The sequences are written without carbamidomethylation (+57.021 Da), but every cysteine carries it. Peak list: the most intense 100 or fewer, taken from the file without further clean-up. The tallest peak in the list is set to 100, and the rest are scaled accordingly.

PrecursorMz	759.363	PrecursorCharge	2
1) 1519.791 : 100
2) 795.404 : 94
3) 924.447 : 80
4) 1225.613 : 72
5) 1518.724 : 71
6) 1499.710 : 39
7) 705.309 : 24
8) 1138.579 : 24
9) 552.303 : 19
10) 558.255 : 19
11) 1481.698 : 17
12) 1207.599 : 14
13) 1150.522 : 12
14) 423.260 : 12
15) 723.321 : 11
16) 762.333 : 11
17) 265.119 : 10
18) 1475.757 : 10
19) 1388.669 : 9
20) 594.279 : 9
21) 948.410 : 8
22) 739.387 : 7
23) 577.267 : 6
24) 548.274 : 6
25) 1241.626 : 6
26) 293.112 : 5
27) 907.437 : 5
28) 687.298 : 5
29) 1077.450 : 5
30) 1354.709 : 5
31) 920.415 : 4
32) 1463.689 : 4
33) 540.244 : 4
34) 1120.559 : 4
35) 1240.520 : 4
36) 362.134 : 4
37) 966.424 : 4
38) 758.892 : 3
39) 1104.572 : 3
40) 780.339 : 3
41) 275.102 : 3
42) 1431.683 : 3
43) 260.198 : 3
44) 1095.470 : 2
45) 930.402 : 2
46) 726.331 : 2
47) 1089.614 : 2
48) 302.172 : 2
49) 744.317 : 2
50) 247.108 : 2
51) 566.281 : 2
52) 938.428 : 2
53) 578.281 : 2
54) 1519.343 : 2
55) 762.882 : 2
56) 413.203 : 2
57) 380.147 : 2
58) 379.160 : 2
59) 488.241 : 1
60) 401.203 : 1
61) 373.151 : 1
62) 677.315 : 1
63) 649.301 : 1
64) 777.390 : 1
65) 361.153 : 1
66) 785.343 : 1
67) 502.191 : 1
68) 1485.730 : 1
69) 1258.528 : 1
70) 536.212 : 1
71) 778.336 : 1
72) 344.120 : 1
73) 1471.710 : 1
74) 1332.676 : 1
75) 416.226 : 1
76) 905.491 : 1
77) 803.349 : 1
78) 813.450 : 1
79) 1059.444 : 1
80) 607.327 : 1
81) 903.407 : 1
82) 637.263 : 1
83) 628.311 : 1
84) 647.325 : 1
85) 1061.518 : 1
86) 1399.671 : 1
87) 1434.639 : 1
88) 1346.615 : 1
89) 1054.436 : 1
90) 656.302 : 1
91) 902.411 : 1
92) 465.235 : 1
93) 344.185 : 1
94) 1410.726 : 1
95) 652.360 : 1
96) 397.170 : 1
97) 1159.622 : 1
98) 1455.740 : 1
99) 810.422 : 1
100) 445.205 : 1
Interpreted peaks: y2 = 260.198; y3 = 423.260; y4 = 552.303; y6 = 795.404; y7 = 924.447; y8 = 1138.579; y9 = 1225.613; y10 = 1388.669; b2 = 293.112; b3 = 380.147; b4 = 594.279; b5 = 723.321; b6 = 780.339; b7 = 966.424; b8 = 1095.470; b9 = 1258.528; y6-H2O = 777.390; y8-H2O = 1120.559; y9-H2O = 1207.599; b2-H2O = 275.102; b3-H2O = 362.134; b5-H2O = 705.309; b6-H2O = 762.333; b7-H2O = 948.410; b8-H2O = 1077.450; b9-H2O = 1240.520; a2 = 265.119; a4 = 566.281; a7 = 938.428; int. SK[hydroxyisobutyryl] = 302.172; int. EGW = 373.151; int. K[hydroxyisobutyryl]EG = 401.203; int. YSK[hydroxyisobutyryl] = 465.235; int. EGWE = 502.191; int. GWEY = 536.212
Ranked matches:
1. EYSK[hydroxyisobutyryl]EGWEYLK - 0.90
Modified residues: hydroxyisobutyrylation on K4 | Elemental formula: C71H100N14O23 | Calculated mass: 1516.7086 Da | Matched intensity: 54% | Bond coverage: 9 of 10 | Source protein: MICOS complex subunit MIC13 (Micos13, Q8R404) | Residues: 105-115 | Precursor neutral mass: 1516.711 Da

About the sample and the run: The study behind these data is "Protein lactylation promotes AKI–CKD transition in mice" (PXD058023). Origin (species): Mus musculus. Sample details: material: kidney. Proteolysis was carried out with trypsin. The experiment used timsTOF Pro as its mass spectrometer. These are deconvoluted peaks, so an ion of higher charge, the precursor included, can appear at its 1+ m/z.